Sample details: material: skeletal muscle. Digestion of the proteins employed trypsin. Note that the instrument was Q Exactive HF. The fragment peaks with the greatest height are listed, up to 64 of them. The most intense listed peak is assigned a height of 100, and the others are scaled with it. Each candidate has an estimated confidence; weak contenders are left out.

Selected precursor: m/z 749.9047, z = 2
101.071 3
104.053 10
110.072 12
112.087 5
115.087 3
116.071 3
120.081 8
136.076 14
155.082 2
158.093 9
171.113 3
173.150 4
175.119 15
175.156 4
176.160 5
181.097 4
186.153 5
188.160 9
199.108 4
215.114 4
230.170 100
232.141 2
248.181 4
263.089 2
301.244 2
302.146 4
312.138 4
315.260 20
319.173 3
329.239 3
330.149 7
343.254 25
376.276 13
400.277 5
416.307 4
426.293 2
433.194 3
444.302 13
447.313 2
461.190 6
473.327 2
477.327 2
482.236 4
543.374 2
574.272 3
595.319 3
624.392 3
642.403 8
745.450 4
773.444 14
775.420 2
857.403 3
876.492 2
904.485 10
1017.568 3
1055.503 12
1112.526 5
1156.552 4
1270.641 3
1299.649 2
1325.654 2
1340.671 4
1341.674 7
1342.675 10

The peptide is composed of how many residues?
The peptide is 11 residues long.

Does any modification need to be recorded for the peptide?
Yes, as follows: a TMT 6/10/11-plex tag on the N-terminus.

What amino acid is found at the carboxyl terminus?
Arginine [R].

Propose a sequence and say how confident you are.
[TMT6plex]-LTPTMMLYSGR (confident)

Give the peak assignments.
mz,ion
230.170,whole tag
343.254,b(1)
315.260,a(1)
175.119,y(1)
773.444,b(5)
136.076,imm Y
444.302,b(2)
1055.503,y(9)
104.053,imm M
904.485,b(6)
158.093,y(1)-NH3
642.403,b(4)
330.149,PTM internal
461.190,PTMM internal
112.087,imm R-NH3
416.307,a(2)
199.108,TP internal
181.097,TP-H2O internal
1156.552,y(10)
482.236,y(4)
312.138,PTM-H2O internal
302.146,y(3)-NH3
215.114,y(2)-NH3
745.450,a(5)
574.272,PTMML internal
319.173,y(3)
171.113,TP-CO internal
1017.568,b(7)
595.319,y(5)
624.392,b(4)-H2O
857.403,y(7)
232.141,y(2)
263.089,MM internal
876.492,a(6)
426.293,b(2)-H2O